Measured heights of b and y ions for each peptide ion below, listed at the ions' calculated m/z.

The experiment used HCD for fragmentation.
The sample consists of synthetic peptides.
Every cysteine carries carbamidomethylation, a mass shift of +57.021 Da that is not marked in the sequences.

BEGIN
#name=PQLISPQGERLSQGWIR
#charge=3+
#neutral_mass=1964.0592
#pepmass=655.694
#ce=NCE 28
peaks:
870.481 | 100 [y15++]
813.939 | 55 [y14++]
757.397 | 49 [y13++]
226.119 | 39 [b2]
713.881 | 22 [y12++]
934.510 | 21 [y16++]
339.203 | 19 [b3]
452.287 | 5 [b4]
175.119 | 3 [y1]
508.293 | 1 [y8++]
539.319 | 1 [b5]
601.325 | 1 [y10++]
END

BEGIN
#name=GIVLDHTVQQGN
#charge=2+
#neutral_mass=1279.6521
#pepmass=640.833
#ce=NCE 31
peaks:
963.526 | 100 [b9]
171.113 | 93 [b2]
835.467 | 64 [b8]
270.181 | 60 [b3]
736.399 | 38 [b7]
133.061 | 36 [y1]
318.141 | 35 [y3]
1091.584 | 30 [b10]
1011.485 | 26 [y9]
190.082 | 25 [y2]
635.351 | 22 [b6]
END

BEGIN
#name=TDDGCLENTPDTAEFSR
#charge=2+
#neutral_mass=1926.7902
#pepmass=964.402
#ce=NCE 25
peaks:
922.427 | 100 [y8]
1137.517 | 41 [y10]
1266.560 | 31 [y11]
1023.474 | 29 [y9]
1006.378 | 23 [b9]
791.288 | 16 [b7]
1379.644 | 15 [y12]
409.219 | 13 [y3]
538.262 | 12 [y4]
549.161 | 12 [b5]
662.245 | 12 [b6]
262.151 | 10 [y2]
710.347 | 10 [y6]
905.331 | 9 [b8]
609.299 | 8 [y5]
175.119 | 4 [y1]
825.374 | 4 [y7]
332.109 | 3 [b3]
389.130 | 3 [b4]
798.852 | 3 [y14++]
856.365 | 3 [y15++]
217.082 | 2 [b2]
770.341 | 2 [y13++]
1390.543 | 2 [b13]
1218.458 | 1 [b11]
1319.506 | 1 [b12]
1519.585 | 1 [b14]
1539.674 | 1 [y13]
1596.696 | 1 [y14]
END

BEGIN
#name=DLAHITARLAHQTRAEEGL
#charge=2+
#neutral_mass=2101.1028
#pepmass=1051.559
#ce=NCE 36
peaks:
994.045 | 100 [y18++]
437.214 | 59 [b4]
957.501 | 27 [b17++]
937.503 | 22 [y17++]
550.298 | 21 [b5]
892.979 | 20 [b16++]
792.940 | 14 [b14++]
986.011 | 13 [b18++]
1111.549 | 12 [y10]
1040.512 | 10 [y9]
878.484 | 9 [b8]
1062.605 | 9 [b10]
651.346 | 8 [b6]
901.985 | 8 [y16++]
1224.633 | 8 [y11]
229.118 | 7 [b2]
775.394 | 7 [y7]
1199.664 | 7 [b11]
776.913 | 6 [y14++]
903.453 | 6 [y8]
664.365 | 5 [b12++]
674.347 | 5 [y6]
726.389 | 5 [y13++]
833.455 | 5 [y15++]
600.336 | 4 [b11++]
991.568 | 4 [b9]
300.155 | 3 [b3]
828.458 | 3 [b15++]
189.123 | 2 [y2]
714.889 | 2 [b13++]
722.383 | 2 [b7]
1327.723 | 2 [b12]
531.806 | 1 [b10++]
690.871 | 1 [y12++]
END

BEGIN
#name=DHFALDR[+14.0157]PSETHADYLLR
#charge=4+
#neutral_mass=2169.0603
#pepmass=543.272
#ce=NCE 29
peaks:
639.999 | 100 [y16+++]
253.093 | 73 [b2]
750.414 | 49 [y6]
679.377 | 46 [y5]
590.976 | 37 [y15+++]
564.350 | 31 [y4]
494.764 | 23 [y8++]
536.246 | 23 [b14+++]
400.162 | 19 [b3]
642.304 | 16 [b11++]
175.119 | 14 [y1]
444.240 | 14 [y7++]
474.225 | 12 [b12+++]
491.260 | 12 [y12+++]
497.904 | 10 [b13+++]
591.781 | 10 [b10++]
401.287 | 8 [y3]
288.203 | 4 [y2]
567.297 | 4 [y14+++]
651.328 | 4 [y11++]
850.442 | 4 [y14++]
529.602 | 3 [y13+++]
590.601 | 3 [b15+++]
699.310 | 3 [b6]
471.199 | 2 [b4]
END

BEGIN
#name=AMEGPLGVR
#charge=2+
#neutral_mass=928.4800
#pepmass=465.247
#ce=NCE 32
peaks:
727.410 | 100 [y7]
598.367 | 75 [y6]
203.085 | 27 [b2]
541.346 | 22 [y5]
331.209 | 20 [y3]
271.176 | 8 [y5++]
175.119 | 7 [y1]
444.293 | 4 [y4]
858.450 | 3 [y8]
274.187 | 2 [y2]
332.127 | 2 [b3]
429.729 | 2 [y8++]
299.687 | 1 [y6++]
END

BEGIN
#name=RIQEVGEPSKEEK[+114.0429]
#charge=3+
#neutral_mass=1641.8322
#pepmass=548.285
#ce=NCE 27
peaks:
416.214 | 100 [y6++]
527.294 | 48 [b4]
831.421 | 47 [y6]
812.426 | 43 [b7]
683.383 | 39 [b6]
626.362 | 31 [b5]
342.195 | 10 [b6++]
691.849 | 10 [b12++]
261.156 | 9 [y1]
398.251 | 9 [b3]
313.685 | 8 [b5++]
734.368 | 6 [y5]
1017.485 | 6 [y8]
264.150 | 5 [b4++]
406.717 | 5 [b7++]
647.336 | 3 [y4]
960.463 | 3 [y7]
270.192 | 2 [b2]
390.198 | 2 [y2]
480.735 | 2 [y7++]
509.246 | 2 [y8++]
519.241 | 1 [y3]
558.780 | 1 [y9++]
END

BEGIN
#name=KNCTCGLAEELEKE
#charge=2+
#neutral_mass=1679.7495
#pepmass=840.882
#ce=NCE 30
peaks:
276.155 | 100 [y2]
1163.482 | 37 [b10]
834.360 | 29 [b7]
1405.609 | 29 [b12]
405.198 | 27 [y3]
776.367 | 25 [y6]
905.397 | 23 [b8]
518.282 | 21 [y4]
847.404 | 21 [y7]
1034.439 | 21 [b9]
1276.566 | 21 [b11]
582.245 | 17 [b10++]
647.325 | 17 [y5]
1017.510 | 17 [y9]
243.145 | 12 [b2]
1177.541 | 12 [y10]
1278.588 | 10 [y11]
1438.619 | 10 [y12]
517.723 | 8 [b9++]
664.254 | 8 [b5]
767.355 | 8 [b13++]
148.060 | 6 [y1]
403.176 | 6 [b3]
504.223 | 6 [b4]
721.276 | 6 [b6]
417.683 | 2 [b7++]
END

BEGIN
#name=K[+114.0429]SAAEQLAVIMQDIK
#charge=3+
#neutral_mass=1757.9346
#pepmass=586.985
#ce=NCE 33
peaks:
729.353 | 100 [b6]
747.407 | 82 [y6]
846.475 | 71 [y7]
634.323 | 69 [y5]
917.512 | 46 [y8]
913.474 | 33 [b8]
601.294 | 31 [b5]
365.180 | 26 [b6++]
421.722 | 21 [b7++]
503.282 | 20 [y4]
842.437 | 19 [b7]
260.197 | 15 [y2]
457.241 | 15 [b8++]
472.251 | 15 [b4]
1012.542 | 12 [b9]
375.224 | 11 [y3]
301.151 | 8 [b5++]
1030.597 | 8 [y9]
147.113 | 7 [y1]
401.214 | 6 [b3]
374.207 | 4 [y6++]
330.177 | 3 [b2]
506.775 | 2 [b9++]
END

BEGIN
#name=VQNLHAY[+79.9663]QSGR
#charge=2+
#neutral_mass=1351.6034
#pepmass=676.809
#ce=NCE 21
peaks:
563.245 | 100 [y9++]
898.357 | 81 [y7]
761.298 | 49 [y6]
592.320 | 45 [b5]
663.357 | 31 [b6]
690.261 | 30 [y5]
455.261 | 29 [b4]
228.134 | 26 [b2]
342.177 | 26 [b3]
1125.484 | 23 [y9]
1011.441 | 20 [y8]
627.275 | 8 [y10++]
449.682 | 7 [y7++]
319.172 | 6 [y3]
447.231 | 6 [y4]
175.119 | 5 [y1]
506.224 | 5 [y8++]
END

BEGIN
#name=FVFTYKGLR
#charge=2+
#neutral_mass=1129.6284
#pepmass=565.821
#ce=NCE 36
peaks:
884.499 | 100 [y7]
737.430 | 48 [y6]
636.383 | 35 [y5]
247.144 | 31 [b2]
442.753 | 24 [y7++]
473.319 | 22 [y4]
345.224 | 17 [y3]
175.119 | 12 [y1]
369.219 | 10 [y6++]
983.567 | 7 [y8]
492.287 | 5 [y8++]
318.695 | 4 [y5++]
288.203 | 1 [y2]
394.213 | 1 [b3]
495.260 | 1 [b4]
END

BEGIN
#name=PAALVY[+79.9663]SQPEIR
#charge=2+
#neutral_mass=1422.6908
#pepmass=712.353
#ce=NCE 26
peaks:
972.419 | 100 [y7]
1071.487 | 90 [y8]
240.134 | 75 [b3]
353.218 | 59 [b4]
1184.571 | 54 [y9]
514.298 | 47 [y4]
169.097 | 30 [b2]
452.287 | 30 [b5]
729.389 | 30 [y6]
1255.608 | 30 [y10]
592.789 | 20 [y9++]
695.316 | 16 [b6]
288.203 | 15 [y2]
910.407 | 15 [b8]
536.247 | 13 [y8++]
628.308 | 13 [y10++]
642.357 | 10 [y5]
175.119 | 9 [y1]
1326.645 | 8 [y11]
1136.502 | 6 [b10]
663.826 | 5 [y11++]
782.348 | 5 [b7]
1249.586 | 4 [b11]
417.246 | 2 [y3]
END

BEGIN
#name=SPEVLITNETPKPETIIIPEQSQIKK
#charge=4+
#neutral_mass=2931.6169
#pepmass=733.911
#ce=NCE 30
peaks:
957.536 | 100 [y8]
479.272 | 56 [y8++]
314.135 | 18 [b3]
413.203 | 15 [b4]
526.287 | 15 [b5]
639.371 | 12 [b6]
1070.620 | 11 [y9]
185.092 | 10 [b2]
535.814 | 9 [y9++]
818.925 | 8 [b15++]
875.467 | 8 [b16++]
1084.552 | 7 [b10]
731.441 | 6 [y6]
860.484 | 6 [y7]
740.419 | 5 [b7]
147.113 | 4 [y1]
803.120 | 4 [y21+++]
840.814 | 4 [y22+++]
983.504 | 4 [b9]
1183.704 | 4 [y10]
603.382 | 3 [y5]
765.425 | 3 [y20+++]
768.401 | 3 [b14++]
925.043 | 3 [y16++]
275.208 | 2 [y2]
655.354 | 2 [b12++]
932.009 | 2 [b17++]
END